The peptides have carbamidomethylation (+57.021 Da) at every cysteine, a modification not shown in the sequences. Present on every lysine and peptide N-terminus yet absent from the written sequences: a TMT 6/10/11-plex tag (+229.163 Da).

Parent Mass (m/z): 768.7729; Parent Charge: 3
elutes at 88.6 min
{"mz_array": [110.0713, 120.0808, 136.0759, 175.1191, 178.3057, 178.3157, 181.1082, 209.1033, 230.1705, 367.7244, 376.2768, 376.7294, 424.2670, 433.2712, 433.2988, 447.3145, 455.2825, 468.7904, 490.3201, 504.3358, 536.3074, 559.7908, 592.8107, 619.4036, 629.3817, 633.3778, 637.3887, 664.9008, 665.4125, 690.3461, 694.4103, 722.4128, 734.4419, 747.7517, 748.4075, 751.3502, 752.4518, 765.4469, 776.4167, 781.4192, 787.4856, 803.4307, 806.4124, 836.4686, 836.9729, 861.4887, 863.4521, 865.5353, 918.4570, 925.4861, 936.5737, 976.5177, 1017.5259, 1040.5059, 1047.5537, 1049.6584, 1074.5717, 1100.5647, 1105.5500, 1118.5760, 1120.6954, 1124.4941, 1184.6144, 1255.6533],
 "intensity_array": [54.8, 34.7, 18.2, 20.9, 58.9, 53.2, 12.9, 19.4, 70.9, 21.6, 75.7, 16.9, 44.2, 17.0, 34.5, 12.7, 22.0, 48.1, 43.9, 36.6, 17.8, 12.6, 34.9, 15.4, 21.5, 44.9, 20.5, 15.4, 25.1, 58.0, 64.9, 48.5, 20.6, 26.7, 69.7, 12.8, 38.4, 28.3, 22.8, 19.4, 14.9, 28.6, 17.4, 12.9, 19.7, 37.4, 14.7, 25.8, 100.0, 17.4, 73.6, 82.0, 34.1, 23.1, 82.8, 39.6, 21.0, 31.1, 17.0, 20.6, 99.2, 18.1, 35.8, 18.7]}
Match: GPAPLSLALAHADIDEAGK
Confidence: 0.99
Theoretical neutral mass: 2303.2891 Da
Precursor mass error: +3.4 ppm
Matched intensity: 52%
Observed mass: 2303.297 Da
Order taken from the database: G1-A3, P4-S6
Peak assignments:
y1: 376.2768
y2: 433.2988
y3: 504.3358
y4: 633.3778
y5: 748.4075
y6: 861.4887
y7: 976.5177
y8: 1047.5537
y9: 1184.6144
y9++: 592.8107
y10: 1255.6533
b3: 455.2825
b6: 752.4518
b7: 865.5353
b8: 936.5737
b9: 1049.6584
b10: 1120.6954
b11++: 629.3817
b12++: 664.9008
b13++: 722.4128
b15++: 836.4686
b6-H2O: 734.4419
AH-CO internal: 181.1082
AH internal: 209.1033
imm H: 110.0713
tag ion: 230.1705
b15++ M+1: 836.9729

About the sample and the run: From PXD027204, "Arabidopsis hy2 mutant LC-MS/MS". Origin (species): Arabidopsis thaliana. The study asks how the phytochromobilin synthase gene HY2 takes part in the salt stress response of Arabidopsis. Seedlings of wild type (Col-4) and the hy2 mutant were treated with 200 mM NaCl or water (mock) for 5 h. Proteins were compared by TMT6-labelled quantitative proteomics with peptide pre-fractionation. The sample: strain: Col-4; material: seedlings; genotype: wild type; medium: half-strength Murashige and Skoog, 1% sucrose, agar; fraction: 5. enzyme=trypsin. The spectra come from Orbitrap Fusion Lumos, and fragmentation was by HCD.